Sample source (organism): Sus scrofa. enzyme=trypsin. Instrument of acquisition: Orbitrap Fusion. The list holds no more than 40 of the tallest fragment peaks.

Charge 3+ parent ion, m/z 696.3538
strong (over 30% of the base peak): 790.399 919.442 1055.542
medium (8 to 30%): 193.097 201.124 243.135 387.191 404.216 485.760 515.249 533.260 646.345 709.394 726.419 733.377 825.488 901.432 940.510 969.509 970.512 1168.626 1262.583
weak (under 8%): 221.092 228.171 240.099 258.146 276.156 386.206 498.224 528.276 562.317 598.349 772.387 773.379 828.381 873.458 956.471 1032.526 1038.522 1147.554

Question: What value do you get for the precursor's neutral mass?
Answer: Computed: 2086.040 Da. Method: (m/z − 1.00728) × 3.

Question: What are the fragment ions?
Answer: y2 +EK 276.16 | y3 +Q 404.22 | y4 +E 533.26 | y5 +L 646.35 | y6 +S 733.38 | y7 +G 790.40 | y8 +E 919.44 | y9 +L 1032.53 | y10 +D 1147.55 | y11 +D 1262.58 | b2 +VK 228.17 | b6 726.42 | b7 +V 825.49 | b8 +D 940.51 | b9 +D 1055.54 | b9²⁺ 528.28 | b10 +L 1168.63 | y2-H2O 258.15 | y3-H2O 386.21 | y3-NH3 387.19 | y4-H2O 515.25 | y7-H2O 772.39 | y7-NH3 773.38 | y8-H2O 901.43 | b6-NH3 709.39 | b9-NH3 1038.52 | SL internal 201.12 | LE internal 243.14

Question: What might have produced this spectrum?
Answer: VKLEQQVDDLEGSLEQEK
Conf.: 99%

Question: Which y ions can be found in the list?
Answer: y2, y3, y4, y5, y6, y7, y8, y9, y10 and y11.

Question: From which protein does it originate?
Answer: Myosin-6 (LOC100736765, A0A8D1WLE4), residues 1026 to 1043 (not unique: other genes encoding it, 7).

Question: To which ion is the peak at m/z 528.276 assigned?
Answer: The peak at m/z 528.276 is assigned to b9²⁺, which represents the first 9 residues (VKLEQQVDD), charge 2+.

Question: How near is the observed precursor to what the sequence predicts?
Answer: The error is -1.6 ppm, given a calculated m/z of 696.3549.